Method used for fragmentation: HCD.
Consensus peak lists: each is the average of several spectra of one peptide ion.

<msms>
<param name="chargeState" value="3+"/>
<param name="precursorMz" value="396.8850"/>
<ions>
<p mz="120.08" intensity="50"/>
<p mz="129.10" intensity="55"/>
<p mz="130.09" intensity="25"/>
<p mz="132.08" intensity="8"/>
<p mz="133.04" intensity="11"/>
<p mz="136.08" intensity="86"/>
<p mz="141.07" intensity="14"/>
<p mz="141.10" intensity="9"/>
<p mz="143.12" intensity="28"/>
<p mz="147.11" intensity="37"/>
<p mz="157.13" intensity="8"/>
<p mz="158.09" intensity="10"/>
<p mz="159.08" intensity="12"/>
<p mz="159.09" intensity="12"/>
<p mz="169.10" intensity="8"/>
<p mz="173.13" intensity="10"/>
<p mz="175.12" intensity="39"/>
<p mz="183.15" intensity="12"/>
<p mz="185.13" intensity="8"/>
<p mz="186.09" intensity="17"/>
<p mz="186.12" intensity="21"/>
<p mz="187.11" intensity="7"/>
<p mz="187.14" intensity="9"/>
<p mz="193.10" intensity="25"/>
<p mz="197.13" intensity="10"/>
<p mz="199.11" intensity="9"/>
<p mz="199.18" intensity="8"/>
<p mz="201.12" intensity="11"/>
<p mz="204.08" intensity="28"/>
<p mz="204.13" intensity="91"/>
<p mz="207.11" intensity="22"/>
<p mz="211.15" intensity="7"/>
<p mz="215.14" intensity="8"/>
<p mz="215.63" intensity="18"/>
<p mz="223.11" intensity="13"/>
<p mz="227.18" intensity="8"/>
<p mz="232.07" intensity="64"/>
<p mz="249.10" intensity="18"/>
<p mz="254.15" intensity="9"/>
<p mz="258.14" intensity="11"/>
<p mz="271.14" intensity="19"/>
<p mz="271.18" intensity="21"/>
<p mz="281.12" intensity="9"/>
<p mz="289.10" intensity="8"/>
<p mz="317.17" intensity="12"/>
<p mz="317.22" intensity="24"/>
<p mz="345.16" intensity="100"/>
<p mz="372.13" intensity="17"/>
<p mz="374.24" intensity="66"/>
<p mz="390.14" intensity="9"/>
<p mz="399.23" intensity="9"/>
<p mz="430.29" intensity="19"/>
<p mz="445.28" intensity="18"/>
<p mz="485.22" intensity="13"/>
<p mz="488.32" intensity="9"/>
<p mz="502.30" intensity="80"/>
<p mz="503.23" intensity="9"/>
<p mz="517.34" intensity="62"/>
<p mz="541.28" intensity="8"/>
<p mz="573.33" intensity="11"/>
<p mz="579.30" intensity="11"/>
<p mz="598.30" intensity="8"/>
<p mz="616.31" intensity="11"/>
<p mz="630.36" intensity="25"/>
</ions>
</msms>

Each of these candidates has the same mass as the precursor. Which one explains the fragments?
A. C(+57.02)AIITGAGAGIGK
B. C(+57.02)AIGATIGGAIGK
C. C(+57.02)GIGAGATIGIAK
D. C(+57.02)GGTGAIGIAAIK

A fits best. Ion matches (b and y): 11 for A, 7 for B, 1 for C and 1 for D.

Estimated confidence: 99%
Explained peaks: y1-H2O at 129.10, y1-NH3 at 130.09, a1 at 133.04, internal-TG-H2O at 141.07, y1 at 147.11, internal-AI-CO at 157.13, internal-TG at 159.08, internal-AI at 185.13, internal-GAG at 186.09, y2-H2O at 186.12, y2-NH3 at 187.11, internal-IT-CO at 187.14, internal-IT-H2O at 197.13, internal-II-CO at 199.18, a2 at 204.08, y2 at 204.13, internal-IT at 215.14, internal-II at 227.18, b2 at 232.07, a3 at 317.17, y3 at 317.22, b3 at 345.16, y4 at 374.24, y5 at 445.28, y6 at 502.30, b5-H2O at 541.28, y7 at 573.33, b6-H2O at 598.30, b6 at 616.31, y8 at 630.36